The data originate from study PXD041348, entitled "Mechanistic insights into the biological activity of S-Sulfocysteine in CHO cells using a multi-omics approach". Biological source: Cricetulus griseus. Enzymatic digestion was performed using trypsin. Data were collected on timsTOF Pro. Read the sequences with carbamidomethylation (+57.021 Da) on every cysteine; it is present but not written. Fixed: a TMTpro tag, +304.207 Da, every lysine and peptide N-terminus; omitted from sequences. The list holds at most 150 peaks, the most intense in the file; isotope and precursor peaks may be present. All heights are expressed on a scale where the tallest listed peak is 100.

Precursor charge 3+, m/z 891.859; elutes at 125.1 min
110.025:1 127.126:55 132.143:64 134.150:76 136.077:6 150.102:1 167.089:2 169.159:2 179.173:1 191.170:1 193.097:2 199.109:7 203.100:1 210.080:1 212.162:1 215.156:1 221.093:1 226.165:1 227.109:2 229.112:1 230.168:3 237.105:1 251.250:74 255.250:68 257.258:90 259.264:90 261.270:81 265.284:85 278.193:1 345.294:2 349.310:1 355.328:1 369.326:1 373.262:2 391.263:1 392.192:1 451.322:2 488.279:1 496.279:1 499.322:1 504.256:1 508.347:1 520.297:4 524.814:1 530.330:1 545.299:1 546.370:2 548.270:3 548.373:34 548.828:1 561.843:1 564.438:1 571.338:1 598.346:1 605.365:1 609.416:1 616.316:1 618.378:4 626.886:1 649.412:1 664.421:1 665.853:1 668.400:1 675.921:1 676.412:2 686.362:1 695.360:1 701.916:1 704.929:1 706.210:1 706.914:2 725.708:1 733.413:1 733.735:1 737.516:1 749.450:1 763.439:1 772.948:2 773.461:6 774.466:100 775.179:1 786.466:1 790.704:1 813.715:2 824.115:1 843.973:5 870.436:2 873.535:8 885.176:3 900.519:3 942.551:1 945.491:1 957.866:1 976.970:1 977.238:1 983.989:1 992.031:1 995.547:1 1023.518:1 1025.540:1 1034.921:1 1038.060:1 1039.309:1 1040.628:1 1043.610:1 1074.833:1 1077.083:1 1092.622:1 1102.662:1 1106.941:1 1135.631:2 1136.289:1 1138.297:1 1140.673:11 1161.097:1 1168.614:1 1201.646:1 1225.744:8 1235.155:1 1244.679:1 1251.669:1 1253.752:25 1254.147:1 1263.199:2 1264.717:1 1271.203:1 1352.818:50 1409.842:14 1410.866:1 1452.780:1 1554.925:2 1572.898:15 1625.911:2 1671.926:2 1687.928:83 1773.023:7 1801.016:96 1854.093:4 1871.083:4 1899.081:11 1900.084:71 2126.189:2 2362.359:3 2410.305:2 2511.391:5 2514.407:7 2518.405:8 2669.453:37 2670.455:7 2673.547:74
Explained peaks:
127.126: tag reporter
132.143: tag reporter
134.150: tag reporter
136.077: Imm-Y
193.097: internal-GY-CO
221.093: internal-GY
226.165: y1++
451.322: y1
548.373: y2
618.378: b6-H2O++
668.400: b7-NH3++
737.516: b1
774.466: y4
873.535: y5
1140.673: b5
1253.752: b6
1264.717: y8
1352.818: b7
1409.842: b8
1572.898: b9
1687.928: b10
1773.023: a11
1801.016: b11
1900.084: b12
2126.189: b14
2673.547: precursor
Top candidate: KGMNTLVGYDLVPEPK
P(correct): 99%
Formula: C103[13C]21H204N22[15N]6O33S
Explained intensity: 53%
Cleavages seen: 11 of 15
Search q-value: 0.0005
Organism: Cricetulus griseus
Order not fixed by the main ion series: G2-T5, P13-E14